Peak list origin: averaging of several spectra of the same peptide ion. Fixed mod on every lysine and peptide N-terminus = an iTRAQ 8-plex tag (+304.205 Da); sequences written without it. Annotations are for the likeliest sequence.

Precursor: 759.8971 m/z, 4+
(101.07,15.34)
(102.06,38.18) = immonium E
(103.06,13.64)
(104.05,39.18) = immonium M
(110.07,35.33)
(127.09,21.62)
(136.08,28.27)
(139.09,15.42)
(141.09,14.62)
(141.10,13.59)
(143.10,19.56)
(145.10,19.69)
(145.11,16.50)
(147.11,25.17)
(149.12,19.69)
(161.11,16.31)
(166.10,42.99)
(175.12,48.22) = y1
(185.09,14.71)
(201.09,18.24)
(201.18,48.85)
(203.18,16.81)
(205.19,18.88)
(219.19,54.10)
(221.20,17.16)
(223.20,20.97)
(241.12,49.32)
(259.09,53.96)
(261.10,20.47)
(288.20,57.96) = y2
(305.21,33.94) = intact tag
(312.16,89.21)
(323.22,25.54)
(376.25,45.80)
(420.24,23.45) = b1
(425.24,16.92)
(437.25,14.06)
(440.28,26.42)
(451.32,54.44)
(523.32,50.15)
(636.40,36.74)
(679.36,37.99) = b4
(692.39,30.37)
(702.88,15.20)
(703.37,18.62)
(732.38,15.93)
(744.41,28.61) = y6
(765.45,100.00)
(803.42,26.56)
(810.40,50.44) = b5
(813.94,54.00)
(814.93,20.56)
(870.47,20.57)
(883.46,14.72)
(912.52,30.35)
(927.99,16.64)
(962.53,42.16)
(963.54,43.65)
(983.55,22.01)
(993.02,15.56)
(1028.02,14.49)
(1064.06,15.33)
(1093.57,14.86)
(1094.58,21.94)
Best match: N(deam)STAMLTTFN(deam)EVNMKPIMDLR, weak, 50%; else N(deam)STAMLTTFNEVN(deam)MKPIMDLR, weak, 40%
The doubt is over which residue is modified.
Source protein: Dihydrolipoyllysine-residue succinyltransferase component of 2-oxoglutarate dehydrogenase complex (sucB, P0AFG6)
Position in protein: 197-217
Organism: Escherichia coli

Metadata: The sample derives from Escherichia coli. Fragmentation technique: HCD.